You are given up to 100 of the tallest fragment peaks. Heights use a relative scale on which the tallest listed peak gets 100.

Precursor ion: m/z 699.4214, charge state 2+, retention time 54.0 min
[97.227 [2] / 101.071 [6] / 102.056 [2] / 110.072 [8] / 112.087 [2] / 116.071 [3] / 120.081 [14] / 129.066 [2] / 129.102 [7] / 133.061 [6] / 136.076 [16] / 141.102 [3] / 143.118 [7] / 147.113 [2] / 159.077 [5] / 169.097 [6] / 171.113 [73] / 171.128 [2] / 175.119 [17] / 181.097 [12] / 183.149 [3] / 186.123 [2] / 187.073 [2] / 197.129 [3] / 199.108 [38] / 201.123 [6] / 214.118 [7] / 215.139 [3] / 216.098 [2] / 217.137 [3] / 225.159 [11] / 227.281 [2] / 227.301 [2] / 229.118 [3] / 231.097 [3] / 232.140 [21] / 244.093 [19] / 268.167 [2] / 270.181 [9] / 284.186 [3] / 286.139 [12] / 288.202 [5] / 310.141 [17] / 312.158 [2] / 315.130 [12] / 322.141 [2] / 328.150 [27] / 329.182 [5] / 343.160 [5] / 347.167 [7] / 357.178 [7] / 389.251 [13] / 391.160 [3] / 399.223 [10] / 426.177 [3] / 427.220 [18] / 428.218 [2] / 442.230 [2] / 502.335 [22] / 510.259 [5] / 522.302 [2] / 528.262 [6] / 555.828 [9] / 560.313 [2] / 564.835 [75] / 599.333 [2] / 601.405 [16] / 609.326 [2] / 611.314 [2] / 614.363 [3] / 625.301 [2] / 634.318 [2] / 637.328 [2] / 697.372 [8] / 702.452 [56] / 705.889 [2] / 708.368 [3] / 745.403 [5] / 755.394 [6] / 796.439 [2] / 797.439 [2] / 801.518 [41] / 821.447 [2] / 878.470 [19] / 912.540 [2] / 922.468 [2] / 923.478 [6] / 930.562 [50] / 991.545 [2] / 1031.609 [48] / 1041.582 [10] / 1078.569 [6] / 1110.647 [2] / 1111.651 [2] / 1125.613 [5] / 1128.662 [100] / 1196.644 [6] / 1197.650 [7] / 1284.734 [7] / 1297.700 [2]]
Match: IGVPTEVTVLTLR
Est. probability: 99%
Chemical formula: C63H112N16O19; Calculated mass: 1396.8290 Da; Intensity explained: 66%; Bonds covered: 11 of 12; Protein match: Ser/Thr protein phosphatase family protein (MXAN_6383, Q1CYL6); Species: Myxococcus xanthus; Order taken from the database: I1-G2
Assignments: {"102.056": "Imm-E", "112.087": "Imm-R-NH3", "143.118": "a2", "171.113": "b2", "175.119": "y1", "181.097": "int(PT-H2O)", "197.129": "int(VP)", "199.108": "int(PT)", "201.123": "int(VT)", "215.139": "int(LT)", "229.118": "int(EV)", "231.097": "int(TE)", "270.181": "b3", "288.202": "y2", "310.141": "int(PTE-H2O)", "328.150": "int(PTE)", "389.251": "y3", "427.220": "int(VPTE)", "502.335": "y4", "528.262": "int(PTEVT)", "555.828": "y10-H2O^2", "564.835": "y10^2", "601.405": "y5", "614.363": "y11^2", "702.452": "y6", "797.439": "b8", "801.518": "y7", "930.562": "y8", "1031.609": "y9", "1110.647": "b11", "1111.651": "b11 13C", "1128.662": "y10"}
Probably co-isolated: SAYSIGLADVFTR (2+), giving b2 159.077, b3 322.141, y4 522.302, y5 637.328, y6 708.368, y7 821.447, y8 878.470

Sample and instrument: Organism of origin: Myxococcus xanthus DK 1622. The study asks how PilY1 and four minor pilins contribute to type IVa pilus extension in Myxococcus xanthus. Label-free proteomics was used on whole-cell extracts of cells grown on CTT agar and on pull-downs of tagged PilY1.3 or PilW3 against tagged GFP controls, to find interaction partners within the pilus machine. Conditions of this sample: strain: DK1622 derivative. Digest: trypsin. Instrument: Q Exactive.